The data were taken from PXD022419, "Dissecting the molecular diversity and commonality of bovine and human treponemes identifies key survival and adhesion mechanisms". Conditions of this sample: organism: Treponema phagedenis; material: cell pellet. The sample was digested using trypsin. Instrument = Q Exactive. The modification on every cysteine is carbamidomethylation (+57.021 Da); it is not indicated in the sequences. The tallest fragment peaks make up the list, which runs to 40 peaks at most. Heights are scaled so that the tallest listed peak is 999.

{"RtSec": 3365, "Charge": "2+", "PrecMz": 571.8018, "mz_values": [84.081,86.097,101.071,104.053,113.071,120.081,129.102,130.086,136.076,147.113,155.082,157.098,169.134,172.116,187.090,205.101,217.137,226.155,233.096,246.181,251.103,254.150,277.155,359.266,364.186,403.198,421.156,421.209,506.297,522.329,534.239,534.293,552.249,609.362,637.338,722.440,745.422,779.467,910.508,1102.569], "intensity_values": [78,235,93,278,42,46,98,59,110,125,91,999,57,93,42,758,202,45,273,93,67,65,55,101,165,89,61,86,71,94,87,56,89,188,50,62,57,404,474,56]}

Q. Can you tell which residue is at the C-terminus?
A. Lysine (K).

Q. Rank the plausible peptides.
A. TMMGISYLVK
Confidence in the match: 0.99

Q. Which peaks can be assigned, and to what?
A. 84.081 (imm. K-NH3) | 86.097 (imm. L/I) | 104.053 (imm. M) | 129.102 (y1-H2O) | 130.086 (y1-NH3) | 136.076 (imm. Y) | 147.113 (y1) | 205.101 (a2) | 233.096 (b2) | 246.181 (y2) | 251.103 (int SY) | 277.155 (int YL) | 359.266 (y3) | 364.186 (int ISY) | 421.156 (b4) | 421.209 (int GISY) | 522.329 (y4) | 534.239 (b5) | 609.362 (y5) | 722.440 (y6) | 779.467 (y7) | 910.508 (y8)

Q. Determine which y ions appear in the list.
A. y1, y2, y3, y4, y5, y6, y7 and y8.